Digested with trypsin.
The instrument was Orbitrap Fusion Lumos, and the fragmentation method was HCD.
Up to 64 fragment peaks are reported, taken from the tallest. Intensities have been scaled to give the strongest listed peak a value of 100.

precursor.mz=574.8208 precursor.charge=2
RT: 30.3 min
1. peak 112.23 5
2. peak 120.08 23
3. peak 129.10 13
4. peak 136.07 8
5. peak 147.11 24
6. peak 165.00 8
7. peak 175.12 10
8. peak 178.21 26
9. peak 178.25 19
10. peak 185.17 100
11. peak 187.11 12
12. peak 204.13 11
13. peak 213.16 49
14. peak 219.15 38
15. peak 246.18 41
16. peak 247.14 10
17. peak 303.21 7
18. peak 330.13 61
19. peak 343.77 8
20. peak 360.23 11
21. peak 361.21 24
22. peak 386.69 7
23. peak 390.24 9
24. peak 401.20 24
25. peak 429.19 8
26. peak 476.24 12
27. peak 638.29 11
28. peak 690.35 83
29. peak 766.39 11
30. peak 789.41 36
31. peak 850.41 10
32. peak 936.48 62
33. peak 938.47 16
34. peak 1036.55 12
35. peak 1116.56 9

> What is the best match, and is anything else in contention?
LVFVGDQSVGK
Estimated probability: 0.99

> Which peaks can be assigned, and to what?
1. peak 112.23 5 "?"
2. peak 120.08 23 "immonium F"
3. peak 129.10 13 "y1-H2O"
4. peak 136.07 8 "?"
5. peak 147.11 24 "y1"
6. peak 165.00 8 "?"
7. peak 175.12 10 "?"
8. peak 178.21 26 "?"
9. peak 178.25 19 "?"
10. peak 185.17 100 "a2"
11. peak 187.11 12 "y2-NH3"
12. peak 204.13 11 "y2"
13. peak 213.16 49 "b2"
14. peak 219.15 38 "VF-CO internal"
15. peak 246.18 41 "?"
16. peak 247.14 10 "VF internal"
17. peak 303.21 7 "y3"
18. peak 330.13 61 "?"
19. peak 343.77 8 "?"
20. peak 360.23 11 "b3"
21. peak 361.21 24 "?"
22. peak 386.69 7 "?"
23. peak 390.24 9 "y4"
24. peak 401.20 24 "?"
25. peak 429.19 8 "?"
26. peak 476.24 12 "?"
27. peak 638.29 11 "?"
28. peak 690.35 83 "y7"
29. peak 766.39 11 "?"
30. peak 789.41 36 "y8"
31. peak 850.41 10 "?"
32. peak 936.48 62 "y9"
33. peak 938.47 16 "?"
34. peak 1036.55 12 "?"
35. peak 1116.56 9 "?"

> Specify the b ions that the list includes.
b2 and b3.

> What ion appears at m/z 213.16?
The signal at m/z 213.16 corresponds to b2, namely the first 2 residues (LV), charge 1+.